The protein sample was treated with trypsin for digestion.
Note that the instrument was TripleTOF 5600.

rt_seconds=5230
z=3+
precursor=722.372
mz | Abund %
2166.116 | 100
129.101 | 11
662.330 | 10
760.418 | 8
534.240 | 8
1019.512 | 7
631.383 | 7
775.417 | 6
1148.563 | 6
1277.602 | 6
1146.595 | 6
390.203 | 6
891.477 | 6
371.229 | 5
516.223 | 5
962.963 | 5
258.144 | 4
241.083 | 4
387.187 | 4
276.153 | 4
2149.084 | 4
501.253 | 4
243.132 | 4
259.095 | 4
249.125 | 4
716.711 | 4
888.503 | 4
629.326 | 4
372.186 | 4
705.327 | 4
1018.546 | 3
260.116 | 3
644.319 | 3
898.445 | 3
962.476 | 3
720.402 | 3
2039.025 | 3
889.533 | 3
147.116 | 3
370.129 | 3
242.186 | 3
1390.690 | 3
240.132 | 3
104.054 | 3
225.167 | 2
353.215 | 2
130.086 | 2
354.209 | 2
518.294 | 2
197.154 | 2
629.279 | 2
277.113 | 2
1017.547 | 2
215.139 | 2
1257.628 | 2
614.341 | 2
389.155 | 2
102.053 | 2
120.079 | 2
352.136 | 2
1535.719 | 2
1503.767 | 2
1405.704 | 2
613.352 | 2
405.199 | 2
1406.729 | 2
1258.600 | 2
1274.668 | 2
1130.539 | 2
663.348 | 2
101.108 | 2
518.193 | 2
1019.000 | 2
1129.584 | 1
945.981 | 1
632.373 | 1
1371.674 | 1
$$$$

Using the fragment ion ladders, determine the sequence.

Taking the precursor at m/z 722.372 with its charge of 3+, we get a neutral mass of 2164.094 Da.

The y ions, taken from the C-terminus, build up from water plus a proton (19.018):
y2 276.153: +257.135 = a gap, perhaps A + W, or E + K, or R + T
y3 405.199: +129.046 = E
y4 534.240: +129.041 = E
y5 662.330: +128.090 = K
y6 775.417: +113.087 = L/I
y7 888.503: +113.086 = L/I
y8 1017.547: +129.044 = E
y9 1146.595: +129.048 = E
y10 1274.668: +128.073 = Q
y11 1405.704: +131.036 = M
Gap from the last y ion to MH+: 759.40 = an unread stretch

Here is the b series, read from the N-terminus and starting from a proton (1.007):
b2 242.186: +241.179 = a gap, perhaps K + L/I
b3 371.229: +129.043 = E
b4 518.294: +147.065 = F
b5 631.383: +113.089 = L/I
b6 760.418: +129.035 = E
b7 891.477: +131.059 = M
b9 1148.563: +257.086 = a gap, perhaps C(+57.02) + P, or E + Q
b10 1277.602: +129.039 = E
b11 1390.690: +113.088 = L/I
b12 1503.767: +113.077 = L/I

Putting the steps together: [gap 241.179]EFLEMQEELLKEE[gap 257.135]. This is not a full sequence. Read L as L or I.

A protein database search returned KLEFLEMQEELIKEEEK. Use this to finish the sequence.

Gap 241.179 -> KL (241.179)
Gap 257.135 -> EK (257.138)
Calculated mass 2164.097 Da; observed 2164.094 Da.

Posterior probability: 0.99
Identified fragments:
101.108 → a1+
104.054 → imm(M)
120.079 → imm(F)
129.101 → y1-H2O+
130.086 → y1-NH3+
215.139 → internal LE-CO
242.186 → b2+
243.132 → internal LE
258.144 → y2-H2O+
276.153 → y2+
353.215 → b3-H2O+
354.209 → b3-NH3+
371.229 → b3+
387.187 → y3-H2O+
390.203 → internal LEF
405.199 → y3+
501.253 → b8-H2O++
516.223 → y4-H2O+
518.193 → internal EMQE
518.294 → b4+
534.240 → y4+
629.326 → y10-NH3++
631.383 → b5+
644.319 → y5-H2O+
662.330 → y5+
716.711 → prec-NH3+++
760.418 → b6+
775.417 → y6+
888.503 → y7+
891.477 → b7+
962.476 → y15++
1017.547 → y8+
1019.000 → y16++
1019.512 → b8+
1129.584 → y9-NH3+
1130.539 → b9-H2O+
1146.595 → y9+
1148.563 → b9+
1257.628 → y10-NH3+
1274.668 → y10+
1277.602 → b10+
1390.690 → b11+
1405.704 → y11+
1503.767 → b12+